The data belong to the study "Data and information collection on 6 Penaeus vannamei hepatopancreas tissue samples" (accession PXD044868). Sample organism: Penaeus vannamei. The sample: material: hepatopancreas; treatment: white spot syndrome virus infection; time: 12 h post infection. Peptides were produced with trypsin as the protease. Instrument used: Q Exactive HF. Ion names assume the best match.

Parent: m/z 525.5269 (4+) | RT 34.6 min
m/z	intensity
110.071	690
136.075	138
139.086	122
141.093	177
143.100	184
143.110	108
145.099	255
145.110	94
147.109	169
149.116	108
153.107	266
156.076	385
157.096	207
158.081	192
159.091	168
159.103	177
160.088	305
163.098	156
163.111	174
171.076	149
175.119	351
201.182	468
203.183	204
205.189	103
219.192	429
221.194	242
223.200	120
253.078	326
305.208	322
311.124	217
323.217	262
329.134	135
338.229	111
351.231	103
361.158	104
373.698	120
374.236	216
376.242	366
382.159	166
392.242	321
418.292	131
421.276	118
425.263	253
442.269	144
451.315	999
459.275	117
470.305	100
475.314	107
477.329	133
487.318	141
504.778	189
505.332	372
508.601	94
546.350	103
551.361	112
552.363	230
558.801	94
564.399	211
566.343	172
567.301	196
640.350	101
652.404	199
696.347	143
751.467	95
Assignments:
imm H 110.071
tag ion 305.208
y3(2+) 351.231
b1 392.242
y1 451.315
a2 477.329
b2-H2O 487.318
b2 505.332
y7(2+) 558.801
y2 564.399
b3 652.404
Plausible peptides: {"[iTRAQ8plex]-SLFTDDDGNEHLK[iTRAQ8plex]": "confident, 99%"}
Modifications: an iTRAQ 8-plex tag on the N-terminus and an iTRAQ 8-plex tag on K13; Formula: C77[13C]14H143N23[15N]2O31; Calculated monoisotopic mass: 2098.0792 Da; Order taken from the database: T4-D6, D7-E10